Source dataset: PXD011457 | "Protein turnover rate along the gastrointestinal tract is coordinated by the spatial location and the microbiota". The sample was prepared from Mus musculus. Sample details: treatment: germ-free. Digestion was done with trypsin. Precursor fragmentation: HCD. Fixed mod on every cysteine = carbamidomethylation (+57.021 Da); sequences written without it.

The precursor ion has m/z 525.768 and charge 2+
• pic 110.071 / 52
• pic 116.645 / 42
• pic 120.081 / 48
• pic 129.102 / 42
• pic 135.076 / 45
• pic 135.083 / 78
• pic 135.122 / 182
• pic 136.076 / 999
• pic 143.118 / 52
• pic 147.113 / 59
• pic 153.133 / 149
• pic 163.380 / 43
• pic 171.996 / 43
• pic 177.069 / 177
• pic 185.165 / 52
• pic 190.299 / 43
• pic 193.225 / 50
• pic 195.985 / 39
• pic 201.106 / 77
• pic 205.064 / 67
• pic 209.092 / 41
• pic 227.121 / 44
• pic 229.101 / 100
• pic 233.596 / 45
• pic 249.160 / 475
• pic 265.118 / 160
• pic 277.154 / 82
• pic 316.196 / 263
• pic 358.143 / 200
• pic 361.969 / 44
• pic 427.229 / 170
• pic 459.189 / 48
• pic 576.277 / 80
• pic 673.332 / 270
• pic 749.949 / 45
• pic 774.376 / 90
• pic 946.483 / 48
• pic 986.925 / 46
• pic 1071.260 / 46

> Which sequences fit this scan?
IYTPMEYK[+6.0201], confident, 99%

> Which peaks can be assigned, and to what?
Y immonium at 136.08, a2 at 249.16, y5 at 673.33, y2 at 316.20, int PME at 358.14, y1-H2O at 135.12, y3-H2O at 427.23, int YT at 265.12, y1 at 153.13, int PM at 229.10, y6 at 774.38, b2 at 277.15, y4 at 576.28, int PM-CO at 201.11, int TPME at 459.19

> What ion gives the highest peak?
m/z 136.076 = Y immonium; the immonium ion of tyrosine.